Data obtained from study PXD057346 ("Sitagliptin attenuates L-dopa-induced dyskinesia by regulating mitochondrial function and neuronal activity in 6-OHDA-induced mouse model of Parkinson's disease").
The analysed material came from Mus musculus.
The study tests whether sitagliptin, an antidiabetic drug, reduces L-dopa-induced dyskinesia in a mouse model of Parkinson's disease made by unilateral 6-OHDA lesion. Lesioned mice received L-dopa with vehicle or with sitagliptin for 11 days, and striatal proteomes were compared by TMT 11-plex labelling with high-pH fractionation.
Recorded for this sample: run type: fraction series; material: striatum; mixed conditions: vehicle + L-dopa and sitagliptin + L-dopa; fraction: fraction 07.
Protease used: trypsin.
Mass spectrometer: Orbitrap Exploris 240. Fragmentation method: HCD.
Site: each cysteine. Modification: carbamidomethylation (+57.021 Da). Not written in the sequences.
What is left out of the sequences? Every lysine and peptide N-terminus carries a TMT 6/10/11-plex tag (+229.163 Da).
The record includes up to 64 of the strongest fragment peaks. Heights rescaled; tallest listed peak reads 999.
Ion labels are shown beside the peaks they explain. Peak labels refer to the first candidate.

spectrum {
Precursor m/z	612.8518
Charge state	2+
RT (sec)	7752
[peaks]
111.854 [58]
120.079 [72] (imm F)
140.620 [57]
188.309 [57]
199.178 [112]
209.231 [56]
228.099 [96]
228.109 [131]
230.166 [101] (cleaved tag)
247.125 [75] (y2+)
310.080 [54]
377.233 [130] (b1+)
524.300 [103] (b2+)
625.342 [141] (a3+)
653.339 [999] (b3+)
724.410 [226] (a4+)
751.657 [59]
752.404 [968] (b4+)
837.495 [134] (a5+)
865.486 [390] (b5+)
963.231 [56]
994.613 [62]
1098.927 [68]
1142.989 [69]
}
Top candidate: FFEVILID
Conf.: very strong
Elemental formula: C58[13C]4H94N9[15N]O15; Precursor error: -9.3 ppm; Explained intensity: 78%; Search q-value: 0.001; Source protein: Large ribosomal subunit protein eL15 (Rpl15, Q9CZM2); Location: 129-136; Measured neutral mass: 1223.689 Da